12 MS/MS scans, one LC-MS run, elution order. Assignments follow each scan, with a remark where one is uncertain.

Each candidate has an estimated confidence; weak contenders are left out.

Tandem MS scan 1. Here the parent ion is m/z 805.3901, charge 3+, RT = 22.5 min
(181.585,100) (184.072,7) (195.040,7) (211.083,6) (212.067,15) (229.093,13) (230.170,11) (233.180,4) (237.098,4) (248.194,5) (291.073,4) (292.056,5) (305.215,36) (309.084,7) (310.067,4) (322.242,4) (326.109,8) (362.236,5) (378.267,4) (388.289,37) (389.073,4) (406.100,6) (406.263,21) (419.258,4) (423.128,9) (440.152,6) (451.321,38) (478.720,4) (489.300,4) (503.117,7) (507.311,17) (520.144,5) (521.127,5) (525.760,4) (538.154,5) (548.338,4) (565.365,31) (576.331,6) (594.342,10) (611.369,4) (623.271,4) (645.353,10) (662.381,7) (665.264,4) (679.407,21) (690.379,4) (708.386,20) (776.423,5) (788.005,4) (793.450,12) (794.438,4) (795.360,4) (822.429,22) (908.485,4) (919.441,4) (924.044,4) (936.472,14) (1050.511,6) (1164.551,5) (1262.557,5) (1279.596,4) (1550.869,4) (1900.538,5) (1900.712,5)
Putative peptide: [+304.2071]-TTSNNNNNDNNNNNNK[+304.2071]
Confidence: secure, 99%
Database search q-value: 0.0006; Protein match: Helicase SKI2W, putative (PF3D7_0909900, Q8I353)
Explained peaks: 229.09 -> internal-NN; 305.22 -> cleaved tag; 378.27 -> a1; 406.26 -> b1; 451.32 -> y1; 489.30 -> b2-H2O; 507.31 -> b2; 548.34 -> y2-NH3; 565.37 -> y2; 576.33 -> b3-H2O; 594.34 -> b3; 662.38 -> y3-NH3; 679.41 -> y3; 690.38 -> b4-H2O; 708.39 -> b4; 776.42 -> y4-NH3; 793.45 -> y4; 794.44 -> a5; 822.43 -> b5; 919.44 -> b6-NH3; 936.47 -> b6; 1050.51 -> b7; 1164.55 -> b8; 1262.56 -> b9-NH3; 1279.60 -> b9

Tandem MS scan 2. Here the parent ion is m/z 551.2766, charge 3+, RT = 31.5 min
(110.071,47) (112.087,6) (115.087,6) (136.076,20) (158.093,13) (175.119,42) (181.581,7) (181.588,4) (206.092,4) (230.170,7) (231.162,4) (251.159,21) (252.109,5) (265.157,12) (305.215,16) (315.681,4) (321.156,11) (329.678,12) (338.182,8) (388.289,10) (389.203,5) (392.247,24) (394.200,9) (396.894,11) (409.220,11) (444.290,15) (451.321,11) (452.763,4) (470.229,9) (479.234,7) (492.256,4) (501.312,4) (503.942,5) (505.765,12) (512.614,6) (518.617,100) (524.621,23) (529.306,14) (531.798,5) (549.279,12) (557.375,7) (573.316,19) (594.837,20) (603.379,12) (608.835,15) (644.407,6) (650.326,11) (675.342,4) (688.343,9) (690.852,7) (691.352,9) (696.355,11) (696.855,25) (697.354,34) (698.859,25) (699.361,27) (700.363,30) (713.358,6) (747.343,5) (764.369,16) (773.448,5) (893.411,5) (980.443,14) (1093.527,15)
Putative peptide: [+304.2071]-RISENTGT[+79.9663]AYR
Confidence: secure, 98%
Protein match: Phosphatidylinositol 3- and 4-kinase, putative (PF3D7_0311300, O77353)
Explained peaks: 112.09 -> immonium R-NH3; 136.08 -> immonium Y; 158.09 -> y1-NH3; 175.12 -> y1; 231.16 -> b1^2; 305.22 -> cleaved tag; 321.16 -> y2-NH3; 338.18 -> y2; 409.22 -> y3; 452.76 -> b5^2; 492.26 -> y4-H3PO4; 518.62 -> prec-H3PO4^3; 531.80 -> b7^2; 549.28 -> y5-H3PO4; 557.38 -> b2-NH3; 573.32 -> b8-H3PO4^2; 608.84 -> b9-H3PO4^2; 644.41 -> b3-NH3; 650.33 -> y6-H3PO4; 764.37 -> y7-H3PO4; 773.45 -> b4-NH3; 893.41 -> y8-H3PO4; 980.44 -> y9-H3PO4; 1093.53 -> y10-H3PO4

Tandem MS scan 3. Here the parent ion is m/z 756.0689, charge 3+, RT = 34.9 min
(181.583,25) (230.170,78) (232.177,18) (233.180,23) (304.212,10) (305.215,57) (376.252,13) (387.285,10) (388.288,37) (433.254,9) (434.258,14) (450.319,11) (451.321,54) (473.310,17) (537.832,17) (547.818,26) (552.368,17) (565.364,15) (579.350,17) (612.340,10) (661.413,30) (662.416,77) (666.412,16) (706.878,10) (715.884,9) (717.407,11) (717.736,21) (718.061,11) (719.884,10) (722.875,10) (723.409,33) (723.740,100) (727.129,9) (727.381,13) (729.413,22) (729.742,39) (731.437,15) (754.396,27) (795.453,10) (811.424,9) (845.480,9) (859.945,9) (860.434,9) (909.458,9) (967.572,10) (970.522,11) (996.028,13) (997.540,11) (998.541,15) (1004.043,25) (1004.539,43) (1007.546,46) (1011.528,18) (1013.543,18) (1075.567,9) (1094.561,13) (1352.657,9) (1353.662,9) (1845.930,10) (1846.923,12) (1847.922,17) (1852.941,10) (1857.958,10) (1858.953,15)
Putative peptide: [+304.2071]-AK[+304.2071]HET[+79.9663]SEENTK[+304.2071]
Confidence: secure, 98%
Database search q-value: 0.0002; Protein match: Eukaryotic translation initiation factor 3 subunit A (PF3D7_1212700, Q8I5S6)
Explained peaks: 305.22 -> cleaved tag; 376.25 -> b1; 451.32 -> y1; 473.31 -> b3^2; 537.83 -> b4^2; 552.37 -> y2; 579.35 -> b5-H3PO4^2; 666.41 -> y3; 723.41 -> prec-H3PO4^3; 795.45 -> y4; 1011.53 -> y6; 1094.56 -> y7-H3PO4

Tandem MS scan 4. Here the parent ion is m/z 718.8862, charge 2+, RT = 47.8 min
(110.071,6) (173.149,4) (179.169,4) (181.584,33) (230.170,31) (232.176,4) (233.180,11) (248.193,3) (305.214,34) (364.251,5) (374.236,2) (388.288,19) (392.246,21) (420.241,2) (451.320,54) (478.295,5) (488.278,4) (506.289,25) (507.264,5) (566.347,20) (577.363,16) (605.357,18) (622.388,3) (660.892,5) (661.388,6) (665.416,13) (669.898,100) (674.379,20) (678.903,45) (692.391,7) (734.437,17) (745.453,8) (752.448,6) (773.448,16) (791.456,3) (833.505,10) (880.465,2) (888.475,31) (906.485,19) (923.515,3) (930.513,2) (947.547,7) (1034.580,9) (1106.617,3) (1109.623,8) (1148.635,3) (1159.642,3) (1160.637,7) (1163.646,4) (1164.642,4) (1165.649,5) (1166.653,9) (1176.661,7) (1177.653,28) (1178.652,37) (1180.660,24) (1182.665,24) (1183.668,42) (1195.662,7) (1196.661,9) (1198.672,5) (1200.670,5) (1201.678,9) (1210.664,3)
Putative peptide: [+304.2071]-SNVS[+79.9663]VDK[+304.2071]
Confidence: secure, 99%
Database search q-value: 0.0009; Protein match: Actin-related protein, putative (PF3D7_0719300, Q8IBQ9)
Explained peaks: 305.21 -> cleaved tag; 364.25 -> a1; 392.25 -> b1; 451.32 -> y1; 478.30 -> a2; 488.28 -> b2-H2O; 506.29 -> b2; 566.35 -> y2; 577.36 -> a3; 605.36 -> b3; 665.42 -> y3; 669.90 -> prec-H3PO4^2; 674.38 -> b4-H3PO4; 734.44 -> y4-H3PO4; 773.45 -> b5-H3PO4; 833.51 -> y5-H3PO4; 888.48 -> b6-H3PO4; 947.55 -> y6-H3PO4

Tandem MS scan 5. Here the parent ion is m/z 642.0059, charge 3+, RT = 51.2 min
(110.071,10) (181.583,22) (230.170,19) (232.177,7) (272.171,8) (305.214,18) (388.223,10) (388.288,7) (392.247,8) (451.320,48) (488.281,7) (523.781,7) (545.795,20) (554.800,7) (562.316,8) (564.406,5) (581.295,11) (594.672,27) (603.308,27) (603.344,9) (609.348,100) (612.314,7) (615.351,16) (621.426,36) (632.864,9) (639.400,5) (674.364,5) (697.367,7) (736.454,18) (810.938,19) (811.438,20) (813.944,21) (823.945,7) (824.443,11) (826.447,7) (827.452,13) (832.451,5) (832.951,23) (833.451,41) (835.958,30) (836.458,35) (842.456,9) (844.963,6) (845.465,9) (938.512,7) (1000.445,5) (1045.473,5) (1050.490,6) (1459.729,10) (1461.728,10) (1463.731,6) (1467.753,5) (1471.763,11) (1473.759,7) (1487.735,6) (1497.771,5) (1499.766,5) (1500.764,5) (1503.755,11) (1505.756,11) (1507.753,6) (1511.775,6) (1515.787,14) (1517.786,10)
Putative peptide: [+304.2071]-STS[+79.9663]GRLSDDGIK[+304.2071]
Confidence: favoured, 65%
Could also be: [+304.2071]-ST[+79.9663]SGRLSDDGIK[+304.2071] - outside chance, 30%
Same sequence; the site is what is uncertain.
Protein match: Ribonucleoside-diphosphate reductase (PF3D7_1437200, Q8IL94)
Explained peaks for the leading candidate: 305.21 -> cleaved tag; 388.22 -> b5-H3PO4^2; 392.25 -> b1; 451.32 -> y1; 488.28 -> b7-H3PO4^2; 545.80 -> b8-H3PO4^2; 562.32 -> b3-H3PO4; 564.41 -> y2; 603.31 -> b9-H3PO4^2; 609.35 -> prec-H3PO4^3; 621.43 -> y3; 632.86 -> y9^2; 736.45 -> y4; 938.51 -> y6

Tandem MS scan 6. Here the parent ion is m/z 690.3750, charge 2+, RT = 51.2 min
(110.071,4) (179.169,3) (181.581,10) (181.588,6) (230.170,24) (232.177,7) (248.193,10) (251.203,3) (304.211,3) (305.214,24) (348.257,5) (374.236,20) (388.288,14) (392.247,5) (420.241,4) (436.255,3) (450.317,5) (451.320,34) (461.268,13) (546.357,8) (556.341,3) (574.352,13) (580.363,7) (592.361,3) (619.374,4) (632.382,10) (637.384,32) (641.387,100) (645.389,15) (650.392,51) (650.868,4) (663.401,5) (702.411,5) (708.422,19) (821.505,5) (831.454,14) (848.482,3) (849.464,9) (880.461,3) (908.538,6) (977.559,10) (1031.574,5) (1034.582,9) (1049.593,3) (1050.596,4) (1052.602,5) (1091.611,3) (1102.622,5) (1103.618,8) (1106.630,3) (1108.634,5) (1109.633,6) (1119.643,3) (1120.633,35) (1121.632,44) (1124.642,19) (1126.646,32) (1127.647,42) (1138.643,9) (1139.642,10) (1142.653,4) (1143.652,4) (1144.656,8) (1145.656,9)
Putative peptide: [+304.2071]-S[+79.9663]SLAGEK[+304.2071]
Confidence: favoured, 70%
Could also be: [+304.2071]-SS[+79.9663]LAGEK[+304.2071] - outside chance, 30%
Same sequence; the site is what is uncertain.
Protein match: AP2 domain transcription factor, putative (PF3D7_1107800, Q8IIS4)
Explained peaks for the leading candidate: 305.21 -> cleaved tag; 451.32 -> y1; 461.27 -> b2-H3PO4; 574.35 -> b3-H3PO4; 580.36 -> y2; 619.37 -> y3-H2O; 637.38 -> y3; 641.39 -> prec-H3PO4^2; 645.39 -> b4-H3PO4; 702.41 -> b5-H3PO4; 708.42 -> y4; 821.51 -> y5; 831.45 -> b6-H3PO4; 908.54 -> y6

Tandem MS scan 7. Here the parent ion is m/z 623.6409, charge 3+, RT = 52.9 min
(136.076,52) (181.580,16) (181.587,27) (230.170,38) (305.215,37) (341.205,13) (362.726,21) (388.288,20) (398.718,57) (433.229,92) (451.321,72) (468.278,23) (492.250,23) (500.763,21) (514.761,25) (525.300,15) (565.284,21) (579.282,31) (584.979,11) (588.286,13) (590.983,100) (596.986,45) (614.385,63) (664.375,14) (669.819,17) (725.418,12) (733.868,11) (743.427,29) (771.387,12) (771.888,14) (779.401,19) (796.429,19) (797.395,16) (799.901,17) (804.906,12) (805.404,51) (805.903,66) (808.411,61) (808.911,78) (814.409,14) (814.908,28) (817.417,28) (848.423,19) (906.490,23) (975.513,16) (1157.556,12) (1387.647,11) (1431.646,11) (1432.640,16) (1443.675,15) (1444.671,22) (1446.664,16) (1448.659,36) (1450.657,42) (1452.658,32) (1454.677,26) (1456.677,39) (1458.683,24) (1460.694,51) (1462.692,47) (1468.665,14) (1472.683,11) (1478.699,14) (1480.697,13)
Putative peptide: [+304.2071]-YGRDS[+79.9663]YEYK[+304.2071]
Confidence: secure, 99%
Protein match: Uncharacterized protein (PF3D7_1310400, Q8IEL1)
Explained peaks: 136.08 -> immonium Y; 305.22 -> cleaved tag; 341.21 -> b3^2; 398.72 -> b4^2; 433.23 -> b5-H3PO4^2; 451.32 -> y1; 468.28 -> b1; 514.76 -> b6-H3PO4^2; 525.30 -> b2; 579.28 -> b7-H3PO4^2; 590.98 -> prec-H3PO4^3; 614.39 -> y2; 664.38 -> b3-NH3; 725.42 -> y3-H2O; 743.43 -> y3; 779.40 -> b4-NH3; 796.43 -> b4; 906.49 -> y4; 975.51 -> y5-H3PO4; 1157.56 -> b7-H3PO4

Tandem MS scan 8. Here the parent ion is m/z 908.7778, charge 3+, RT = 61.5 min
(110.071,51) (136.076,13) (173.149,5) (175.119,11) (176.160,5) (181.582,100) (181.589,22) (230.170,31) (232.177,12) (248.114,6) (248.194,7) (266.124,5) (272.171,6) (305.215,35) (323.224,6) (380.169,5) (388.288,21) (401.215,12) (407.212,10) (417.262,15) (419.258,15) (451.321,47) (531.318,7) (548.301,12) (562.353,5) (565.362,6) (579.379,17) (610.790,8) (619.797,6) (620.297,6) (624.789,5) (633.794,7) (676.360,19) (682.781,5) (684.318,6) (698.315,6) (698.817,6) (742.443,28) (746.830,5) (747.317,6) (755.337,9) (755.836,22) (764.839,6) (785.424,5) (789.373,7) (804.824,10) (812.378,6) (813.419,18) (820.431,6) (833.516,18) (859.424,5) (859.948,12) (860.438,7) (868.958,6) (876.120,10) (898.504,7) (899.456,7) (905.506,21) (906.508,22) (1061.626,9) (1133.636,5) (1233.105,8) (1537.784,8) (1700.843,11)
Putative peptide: [+304.2071]-ENQHIYYDT[+79.9663]DLDK[+304.2071]PER
Confidence: probable, 85%
Could also be: [+304.2071]-ENQHIYY[+79.9663]DTDLDK[+304.2071]PER - outside chance, 5%
Same sequence; the site is what is uncertain.
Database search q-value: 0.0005; Protein match: High mobility group protein B3, putative (PF3D7_1205800, Q8I5Y7)
Explained peaks for the leading candidate: 110.07 -> immonium H; 136.08 -> immonium Y; 175.12 -> y1; 305.22 -> cleaved tag; 380.17 -> internal-NQH; 401.22 -> y3; 407.21 -> b4^2; 417.26 -> y4^2; 531.32 -> y6^2; 548.30 -> b2; 676.36 -> b3; 785.42 -> a4; 813.42 -> b4; 833.52 -> y4; 876.12 -> prec-H3PO4^3; 1061.63 -> y6; 1537.78 -> y10-H3PO4; 1700.84 -> y11-H3PO4

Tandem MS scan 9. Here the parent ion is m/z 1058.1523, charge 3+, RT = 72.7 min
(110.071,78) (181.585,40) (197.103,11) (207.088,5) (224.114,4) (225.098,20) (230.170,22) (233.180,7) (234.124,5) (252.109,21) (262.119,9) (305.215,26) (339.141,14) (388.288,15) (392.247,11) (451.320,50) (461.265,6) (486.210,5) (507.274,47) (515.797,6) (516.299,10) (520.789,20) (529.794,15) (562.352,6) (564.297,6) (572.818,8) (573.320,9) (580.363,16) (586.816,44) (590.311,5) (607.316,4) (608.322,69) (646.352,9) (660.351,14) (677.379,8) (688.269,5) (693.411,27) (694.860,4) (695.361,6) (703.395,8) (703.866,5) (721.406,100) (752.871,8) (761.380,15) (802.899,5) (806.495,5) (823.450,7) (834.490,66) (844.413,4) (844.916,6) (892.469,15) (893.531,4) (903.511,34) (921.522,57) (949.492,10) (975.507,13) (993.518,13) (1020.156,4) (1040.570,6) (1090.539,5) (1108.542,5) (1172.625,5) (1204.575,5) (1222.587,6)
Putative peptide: [+304.2071]-SDTIISHNFSDTTENDTS[+79.9663]ENEK[+304.2071]
Confidence: probable, 95%
Protein match: Protein phosphatase PPM12, putative (PF3D7_0704800, Q8IC22)
Explained peaks: 110.07 -> immonium H; 197.10 -> internal-SH-CO; 207.09 -> internal-SH-H2O; 224.11 -> internal-HN-CO; 225.10 -> internal-SH; 234.12 -> internal-NF-CO; 252.11 -> internal-HN; 262.12 -> internal-NF; 305.22 -> cleaved tag; 339.14 -> internal-SHN; 392.25 -> b1; 451.32 -> y1; 486.21 -> internal-SHNF; 507.27 -> b2; 520.79 -> b7-H2O^2; 529.79 -> b7^2; 562.35 -> y2-H2O; 580.36 -> y2; 586.82 -> b8^2; 590.31 -> b3-H2O; 608.32 -> b3; 660.35 -> b9^2; 677.38 -> y3-NH3; 693.41 -> a4; 694.86 -> b10-H2O^2; 695.36 -> b10-H2O^2 13C; 703.40 -> b4-H2O; 703.87 -> b10^2; 721.41 -> b4; 752.87 -> b11-NH3^2; 761.38 -> b11^2; 802.90 -> b12-H2O^2; 806.50 -> a5; 823.45 -> y4; 834.49 -> b5; 892.47 -> y5-H3PO4; 893.53 -> a6; 903.51 -> b6-H2O; 921.52 -> b6; 993.52 -> y6-H3PO4; 1040.57 -> b7-H2O; 1108.54 -> y7-H3PO4; 1172.63 -> b8; 1222.59 -> y8-H3PO4

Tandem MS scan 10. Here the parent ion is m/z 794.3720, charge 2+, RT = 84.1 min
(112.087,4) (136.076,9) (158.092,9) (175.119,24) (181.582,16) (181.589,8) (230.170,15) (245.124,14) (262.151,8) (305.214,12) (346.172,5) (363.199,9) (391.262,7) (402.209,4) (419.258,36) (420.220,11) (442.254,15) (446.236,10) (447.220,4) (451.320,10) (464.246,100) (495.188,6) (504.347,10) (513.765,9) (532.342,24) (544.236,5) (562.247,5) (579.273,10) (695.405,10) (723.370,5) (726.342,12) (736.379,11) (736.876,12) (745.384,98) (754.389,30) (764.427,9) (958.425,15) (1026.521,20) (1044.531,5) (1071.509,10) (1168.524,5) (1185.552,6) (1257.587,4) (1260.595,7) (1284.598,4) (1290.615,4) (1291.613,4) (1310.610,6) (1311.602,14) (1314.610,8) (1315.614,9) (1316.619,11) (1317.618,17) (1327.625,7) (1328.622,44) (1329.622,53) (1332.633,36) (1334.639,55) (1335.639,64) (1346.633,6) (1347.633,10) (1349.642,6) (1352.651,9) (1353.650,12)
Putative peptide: [+304.2071]-NLYS[+79.9663]FDTTSR
Confidence: secure, 99%
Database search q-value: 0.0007; Protein match: Uncharacterized protein (PF3D7_1206300, A0A143ZZM5)
Explained peaks: 112.09 -> immonium R-NH3; 136.08 -> immonium Y; 158.09 -> y1-NH3; 175.12 -> y1; 245.12 -> y2-NH3; 262.15 -> y2; 305.21 -> cleaved tag; 346.17 -> y3-NH3; 363.20 -> y3; 391.26 -> a1; 419.26 -> b1; 446.24 -> y4-H2O; 447.22 -> y4-NH3; 464.25 -> y4; 504.35 -> a2; 532.34 -> b2; 562.25 -> y5-NH3; 579.27 -> y5; 695.41 -> b3; 726.34 -> y6; 745.38 -> prec-H3PO4^2; 764.43 -> b4-H3PO4; 958.43 -> y8-H3PO4; 1026.52 -> b6-H3PO4; 1071.51 -> y9-H3PO4

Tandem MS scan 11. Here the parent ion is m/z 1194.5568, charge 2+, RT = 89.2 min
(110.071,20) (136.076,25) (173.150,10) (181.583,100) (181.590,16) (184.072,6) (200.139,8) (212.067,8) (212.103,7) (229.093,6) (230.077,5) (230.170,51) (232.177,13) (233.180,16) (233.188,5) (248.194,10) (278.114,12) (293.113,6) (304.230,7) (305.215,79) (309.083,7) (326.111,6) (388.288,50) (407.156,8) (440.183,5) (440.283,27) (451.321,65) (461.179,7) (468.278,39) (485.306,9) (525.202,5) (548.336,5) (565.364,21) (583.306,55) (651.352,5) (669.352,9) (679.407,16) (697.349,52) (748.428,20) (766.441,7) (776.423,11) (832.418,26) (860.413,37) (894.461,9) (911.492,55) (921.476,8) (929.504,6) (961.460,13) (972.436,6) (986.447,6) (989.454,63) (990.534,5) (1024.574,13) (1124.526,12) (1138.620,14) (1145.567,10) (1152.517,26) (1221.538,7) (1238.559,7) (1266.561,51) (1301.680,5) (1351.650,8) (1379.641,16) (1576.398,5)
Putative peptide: [+304.2071]-YDNYEYNIYS[+79.9663]NNK[+304.2071]
Confidence: secure, 99%
Protein match: CPSF (Cleavage and polyadenylation specific factor), subunit A, putative (PF3D7_0317700, O77380)
Explained peaks: 136.08 -> immonium Y; 229.09 -> internal-NN; 230.08 -> internal-DN; 278.11 -> internal-NY; 293.11 -> internal-YE; 305.22 -> cleaved tag; 407.16 -> internal-NYE; 440.28 -> a1; 451.32 -> y1; 468.28 -> b1; 548.34 -> y2-NH3; 565.36 -> y2; 583.31 -> b2; 651.35 -> y8-H3PO4^2; 669.35 -> a3; 679.41 -> y3; 697.35 -> b3; 748.43 -> y4-H3PO4; 832.42 -> a4; 860.41 -> b4; 911.49 -> y5-H3PO4; 961.46 -> a5; 972.44 -> b5-NH3; 989.45 -> b5; 1024.57 -> y6-H3PO4; 1124.53 -> a6; 1138.62 -> y7-H3PO4; 1145.57 -> prec-H3PO4^2; 1152.52 -> b6; 1238.56 -> a7; 1266.56 -> b7; 1301.68 -> y8-H3PO4; 1351.65 -> a8; 1379.64 -> b8

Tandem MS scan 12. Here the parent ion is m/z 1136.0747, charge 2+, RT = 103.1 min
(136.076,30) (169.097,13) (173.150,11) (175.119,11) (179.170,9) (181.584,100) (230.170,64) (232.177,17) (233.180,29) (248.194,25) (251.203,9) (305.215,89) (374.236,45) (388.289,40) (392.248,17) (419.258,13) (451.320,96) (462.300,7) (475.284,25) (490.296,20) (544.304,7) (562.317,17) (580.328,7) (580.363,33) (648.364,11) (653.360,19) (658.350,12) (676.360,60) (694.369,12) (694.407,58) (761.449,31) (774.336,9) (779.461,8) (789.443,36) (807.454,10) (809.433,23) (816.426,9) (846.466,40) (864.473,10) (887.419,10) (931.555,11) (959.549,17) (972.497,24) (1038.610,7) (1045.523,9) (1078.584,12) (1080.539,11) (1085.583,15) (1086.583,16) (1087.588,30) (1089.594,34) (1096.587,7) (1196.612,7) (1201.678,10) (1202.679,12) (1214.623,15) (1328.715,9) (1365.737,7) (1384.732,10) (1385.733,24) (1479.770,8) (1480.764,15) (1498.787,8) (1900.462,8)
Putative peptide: [+304.2071]-STS[+79.9663]NIGIELYDNEK[+304.2071]
Confidence: uncertain, 45%
Could also be: [+304.2071]-ST[+79.9663]SNIGIELYDNEK[+304.2071] - outside chance, 30%; [+304.2071]-S[+79.9663]TSNIGIELYDNEK[+304.2071] - outside chance, 20%
Same sequence; the site is what is uncertain.
Protein match: Myosin E, putative (PF3D7_0613900, C6KSY1)
Explained peaks for the leading candidate: 136.08 -> immonium Y; 305.22 -> cleaved tag; 392.25 -> b1; 451.32 -> y1; 475.28 -> b2-H2O; 562.32 -> b3-H3PO4; 580.36 -> y2; 676.36 -> b4-H3PO4; 694.41 -> y3; 774.34 -> b4; 789.44 -> b5-H3PO4; 809.43 -> y4; 846.47 -> b6-H3PO4; 887.42 -> b5; 959.55 -> b7-H3PO4; 972.50 -> y5; 1085.58 -> y6; 1086.58 -> y6 13C; 1196.61 -> y7-H2O; 1201.68 -> b9-H3PO4; 1202.68 -> b9-H3PO4 13C; 1214.62 -> y7; 1384.73 -> y9; 1479.77 -> b11-H3PO4

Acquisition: Source organism: Plasmodium falciparum 3D7. The study examines how stimulation loop phosphorylation (T695) and cGMP binding regulate the Plasmodium falciparum cGMP-dependent protein kinase PKG during egress. Schizonts from a PKG-GFP control line and rapamycin-treated T695A and T695E mutant lines were synchronised with compound 2, released for 15 minutes, and profiled by TMTpro 18-plex phosphoproteomics. All conditions are mixed in each run. Sample conditions: strain: 3D7; material: schizonts; treatment: compound 2 for 2 h then washout for 15 min; extract: phosphopeptides (SMOAC TiO2 and Fe-NTA), high pH reversed-phase fraction; tmt mix: PKG-GFP control, pkg T695A and pkg T695E lines (rapamycin treated), 3 biological x 2 technical replicates; fraction: 4. The sample was digested using trypsin. Run on Orbitrap Eclipse, fragmented with HCD.